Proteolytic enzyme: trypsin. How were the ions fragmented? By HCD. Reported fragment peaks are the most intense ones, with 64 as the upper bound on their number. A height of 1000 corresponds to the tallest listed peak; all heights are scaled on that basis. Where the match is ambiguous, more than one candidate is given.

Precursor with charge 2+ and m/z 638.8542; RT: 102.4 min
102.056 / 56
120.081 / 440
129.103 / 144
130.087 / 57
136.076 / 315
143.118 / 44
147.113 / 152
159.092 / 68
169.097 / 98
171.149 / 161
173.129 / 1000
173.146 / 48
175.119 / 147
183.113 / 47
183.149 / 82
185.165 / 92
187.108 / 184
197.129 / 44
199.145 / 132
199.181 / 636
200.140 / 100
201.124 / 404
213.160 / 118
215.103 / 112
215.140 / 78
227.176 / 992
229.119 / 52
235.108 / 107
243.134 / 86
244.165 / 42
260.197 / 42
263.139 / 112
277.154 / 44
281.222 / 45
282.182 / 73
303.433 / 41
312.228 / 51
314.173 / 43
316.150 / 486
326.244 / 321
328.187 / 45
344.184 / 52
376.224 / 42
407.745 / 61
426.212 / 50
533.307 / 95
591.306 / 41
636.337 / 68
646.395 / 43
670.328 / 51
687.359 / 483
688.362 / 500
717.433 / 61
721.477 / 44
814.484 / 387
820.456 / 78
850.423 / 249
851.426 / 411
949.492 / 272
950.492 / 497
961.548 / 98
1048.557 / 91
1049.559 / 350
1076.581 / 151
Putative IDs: {"SLDFPALSWLK": "99%"}
Mods: none
Elemental formula: C62H93N13O16
Precursor neutral mass: 1275.694 Da
Peptide ends: one end was not made by the enzyme
Order not fixed by the main ion series: S1-L2, S8-W9
Marked peaks:
* 147.113 = y1+
* 260.197 = y2+
* 533.307 = y4+
* 646.395 = y5+
* 717.433 = y6+
* 814.484 = y7+
* 407.745 = y7++
* 961.548 = y8+
* 1076.581 = y9+
* 201.124 = b2+
* 316.150 = b3+
* 129.103 = y1-H2O+
* 130.087 = y1-NH3+
* 183.113 = b2-H2O+
* 173.129 = a2+
* 282.182 = int(PAL)
* 120.081 = imm F
* 159.092 = imm W